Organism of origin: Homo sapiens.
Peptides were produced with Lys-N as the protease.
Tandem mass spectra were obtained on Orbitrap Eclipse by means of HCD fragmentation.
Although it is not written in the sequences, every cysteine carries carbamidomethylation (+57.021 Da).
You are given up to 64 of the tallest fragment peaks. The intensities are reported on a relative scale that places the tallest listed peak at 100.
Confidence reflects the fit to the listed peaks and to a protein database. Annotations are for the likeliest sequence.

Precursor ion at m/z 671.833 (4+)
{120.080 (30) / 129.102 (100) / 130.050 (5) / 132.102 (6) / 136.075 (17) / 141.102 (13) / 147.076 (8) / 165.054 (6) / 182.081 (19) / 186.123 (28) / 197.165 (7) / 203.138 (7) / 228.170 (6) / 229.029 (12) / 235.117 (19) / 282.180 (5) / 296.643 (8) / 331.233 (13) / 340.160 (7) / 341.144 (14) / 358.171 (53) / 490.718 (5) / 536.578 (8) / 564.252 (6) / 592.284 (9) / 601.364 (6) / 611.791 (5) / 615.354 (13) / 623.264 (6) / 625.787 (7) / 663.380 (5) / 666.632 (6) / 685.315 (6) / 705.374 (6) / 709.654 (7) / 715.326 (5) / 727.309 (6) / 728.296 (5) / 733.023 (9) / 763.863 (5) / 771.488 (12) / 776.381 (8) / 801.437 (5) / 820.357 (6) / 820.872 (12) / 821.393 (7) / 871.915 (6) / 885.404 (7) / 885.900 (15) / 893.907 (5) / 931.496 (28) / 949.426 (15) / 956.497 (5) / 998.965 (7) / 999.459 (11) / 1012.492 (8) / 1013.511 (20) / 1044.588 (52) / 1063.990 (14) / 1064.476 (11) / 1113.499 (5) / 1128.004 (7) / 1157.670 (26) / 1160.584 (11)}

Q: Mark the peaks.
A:
- b3, 358.171
- Imm-F, 120.080
- Imm-Y, 136.075
- b14(2+), 885.900
- b3-NH3, 341.144
- b17(2+), 1063.990
- y3, 331.233
- b16(2+), 999.459
- b5, 592.284
- y19(3+), 776.381
- b5(2+), 296.643
- b13(3+), 536.578
- b18(2+), 1128.004
- y2, 203.138
- b3-H2O, 340.160
- b17(3+), 709.654
- b9(2+), 564.252
- y1, 132.102
- b6, 705.374
- b11(2+), 685.315
- b16(3+), 666.632
- b10-H2O(2+), 611.791
- y7, 801.437
- b8(2+), 490.718

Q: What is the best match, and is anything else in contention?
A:
- KNDPHLCDFIETHYLNEQVKAI 99%

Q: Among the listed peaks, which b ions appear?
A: b3, b5, b6, b8, b9, b11, b13, b14, b16, b17 and b18.